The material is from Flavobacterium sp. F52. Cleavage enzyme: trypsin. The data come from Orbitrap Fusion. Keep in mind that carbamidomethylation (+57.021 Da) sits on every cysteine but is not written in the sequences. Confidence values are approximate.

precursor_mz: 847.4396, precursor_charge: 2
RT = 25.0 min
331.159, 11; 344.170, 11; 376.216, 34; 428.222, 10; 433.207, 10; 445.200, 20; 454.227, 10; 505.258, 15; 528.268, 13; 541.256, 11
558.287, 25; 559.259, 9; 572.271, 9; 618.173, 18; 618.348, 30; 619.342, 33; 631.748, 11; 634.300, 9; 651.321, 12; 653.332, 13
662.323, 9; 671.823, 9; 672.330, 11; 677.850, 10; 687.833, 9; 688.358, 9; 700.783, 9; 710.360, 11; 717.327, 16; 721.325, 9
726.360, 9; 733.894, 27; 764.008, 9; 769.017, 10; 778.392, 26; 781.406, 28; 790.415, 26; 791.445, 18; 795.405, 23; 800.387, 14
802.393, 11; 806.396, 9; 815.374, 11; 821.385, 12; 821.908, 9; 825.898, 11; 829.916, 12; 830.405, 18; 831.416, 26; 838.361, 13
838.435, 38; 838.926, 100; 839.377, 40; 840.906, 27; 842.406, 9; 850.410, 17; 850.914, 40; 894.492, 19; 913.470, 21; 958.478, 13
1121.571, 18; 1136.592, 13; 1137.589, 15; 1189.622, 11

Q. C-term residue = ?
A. Lysine (K)

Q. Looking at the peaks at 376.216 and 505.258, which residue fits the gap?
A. The peaks are 129.042 apart, matching glutamate (E) with residue mass 129.043.

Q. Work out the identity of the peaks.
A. 376.216 [y3], 505.258 [y4], 618.348 [y5], 781.406 [y6], 894.492 [y7], 1136.592 [y9], 726.360 [y12(2+)], 790.415 [y13(2+)], 445.200 [b4], 558.287 [b5], 672.330 [b6], 800.387 [b7], 913.470 [b8], 1189.622 [b10], 710.360 [b12(2+)], 541.256 [b5-NH3], 651.321 [b11-NH3(2+)], 838.435 [prec-H2O(2+)], 838.926 [prec-NH3(2+)], 331.159 [internal-KSD], 1137.589 [y9 iso1]

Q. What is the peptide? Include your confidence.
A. NKSDINQLYLETQK (prob. 0.99)

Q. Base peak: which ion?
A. Ion: prec-NH3(2+). m/z: 838.926. Corresponds to the whole peptide after loss of ammonia.